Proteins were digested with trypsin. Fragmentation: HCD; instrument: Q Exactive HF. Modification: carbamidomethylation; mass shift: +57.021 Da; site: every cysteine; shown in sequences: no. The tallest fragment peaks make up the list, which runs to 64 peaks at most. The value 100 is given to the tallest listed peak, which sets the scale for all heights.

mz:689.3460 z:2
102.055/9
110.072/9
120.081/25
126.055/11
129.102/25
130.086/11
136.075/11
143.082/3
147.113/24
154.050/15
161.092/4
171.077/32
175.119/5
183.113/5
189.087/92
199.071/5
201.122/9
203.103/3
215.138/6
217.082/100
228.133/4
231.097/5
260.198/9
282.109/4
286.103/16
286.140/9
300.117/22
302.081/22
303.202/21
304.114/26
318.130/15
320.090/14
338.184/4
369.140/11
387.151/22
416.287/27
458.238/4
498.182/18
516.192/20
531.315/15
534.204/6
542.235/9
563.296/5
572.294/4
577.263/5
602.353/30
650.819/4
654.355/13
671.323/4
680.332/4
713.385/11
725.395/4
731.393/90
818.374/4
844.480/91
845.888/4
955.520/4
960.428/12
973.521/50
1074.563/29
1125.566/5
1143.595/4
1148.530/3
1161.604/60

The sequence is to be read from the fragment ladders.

The precursor ion at m/z 689.3460 carries charge 2+, so its neutral mass is 1376.677 Da.

y fragments, read from the C-terminus, starting with one water and one proton (19.018):
y1 147.113: +128.095 = K
y ion 303.202: +156.089 = maybe R, or G + V; order not shown
y ion 416.287: +113.085 = L/I
y ion 531.315: +115.028 = D
y ion 602.353: +71.038 = A
y ion 731.393: +129.040 = E
y ion 844.480: +113.087 = L/I
y ion 973.521: +129.041 = E
y ion 1074.563: +101.042 = T
y ion 1161.604: +87.041 = S
Intact peptide (MH+) less the final y ion: 216.08 = maybe D + T, or E + S; order not shown

b-ion ladder, read starting at the N-terminus, from a single proton (1.007):
b2 217.082: +216.075 = maybe D + T, or E + S; order not shown
b3 304.114: +87.032 = S
b5 534.204: +230.090 = maybe E + T, or M + V; order not shown

Sequence with mass gaps: {216.075}STELEADL{156.089}K. I and L are not distinguished.

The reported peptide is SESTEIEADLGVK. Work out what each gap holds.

216.075 Da is SE, whose residues add up to 216.075.
156.089 Da is GV, whose residues add up to 156.090.
The whole peptide comes to 1376.667 Da, against 1376.677 measured.

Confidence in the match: high, 90%
Assigned peaks:
| m/z | ion |
|---|---|
| 102.055 | E immonium |
| 129.102 | y1-H2O |
| 130.086 | y1-NH3 |
| 147.113 | y1 |
| 189.087 | a2 |
| 199.071 | b2-H2O |
| 203.103 | int. TE-CO |
| 217.082 | b2 |
| 231.097 | int. TE |
| 286.103 | b3-H2O |
| 286.140 | int. DLG |
| 300.117 | int. EST-H2O |
| 303.202 | y3 |
| 304.114 | b3 |
| 318.130 | int. EST |
| 387.151 | b4-H2O |
| 416.287 | y4 |
| 516.192 | b5-H2O |
| 531.315 | y5 |
| 534.204 | b5 |
| 572.294 | y11-H2O 2+ |
| 602.353 | y6 |
| 680.332 | precursor-H2O 2+ |
| 713.385 | y7-H2O |
| 731.393 | y7 |
| 844.480 | y8 |
| 955.520 | y9-H2O |
| 973.521 | y9 |
| 1074.563 | y10 |
| 1143.595 | y11-H2O |
| 1161.604 | y11 |